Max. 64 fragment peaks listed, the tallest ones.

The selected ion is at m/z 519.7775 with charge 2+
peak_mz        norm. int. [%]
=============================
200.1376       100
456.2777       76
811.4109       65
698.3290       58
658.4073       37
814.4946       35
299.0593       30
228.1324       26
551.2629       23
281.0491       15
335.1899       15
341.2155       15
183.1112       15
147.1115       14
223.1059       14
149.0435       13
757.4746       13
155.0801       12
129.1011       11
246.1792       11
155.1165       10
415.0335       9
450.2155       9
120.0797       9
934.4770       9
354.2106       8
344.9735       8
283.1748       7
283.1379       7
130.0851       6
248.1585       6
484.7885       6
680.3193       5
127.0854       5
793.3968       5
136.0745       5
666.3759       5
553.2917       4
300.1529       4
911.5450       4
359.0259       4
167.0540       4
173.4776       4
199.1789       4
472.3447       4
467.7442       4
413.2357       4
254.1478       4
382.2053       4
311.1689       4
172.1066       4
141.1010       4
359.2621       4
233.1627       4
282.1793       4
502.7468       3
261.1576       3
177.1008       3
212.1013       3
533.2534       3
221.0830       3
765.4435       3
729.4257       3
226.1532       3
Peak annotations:
147.1115,y1
248.1585,y2
335.1899,y3
450.2155,y4
551.2629,y5
698.3290,y6
811.4109,y7
228.1324,b2
341.2155,b3
129.1011,y1-H2O
130.0851,y1-NH3
533.2534,y5-H2O
680.3193,y6-H2O
793.3968,y7-H2O
200.1376,a2
233.1627,internal-LF-CO
261.1576,internal-LF
120.0797,F immonium
Peptide: NLLFTDSTK
Probability: 99%
Also possible: -
Mass error: +1.1 ppm; Explained intensity: 46%; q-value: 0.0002; Observed mass: 1037.540 Da
Probably co-isolated: AGPGVGELIVK, charge 2, m/z 520.31; its peaks: y2 246.1792, b4 283.1379, y3 359.2621, b5 382.2053, y4 472.3447, y6 658.4073, y7 757.4746, y8 814.4946, y9 911.5450

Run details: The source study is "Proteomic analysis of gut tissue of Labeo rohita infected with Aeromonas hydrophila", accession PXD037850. Sampled organism(s): Labeo rohita. Conditions of this sample: material: intestine tissue; treatment: vehicle (PBS injection); time: 48 hours post infection. Proteolysis was carried out with trypsin. MS/MS on Orbitrap Fusion, fragmentation by HCD.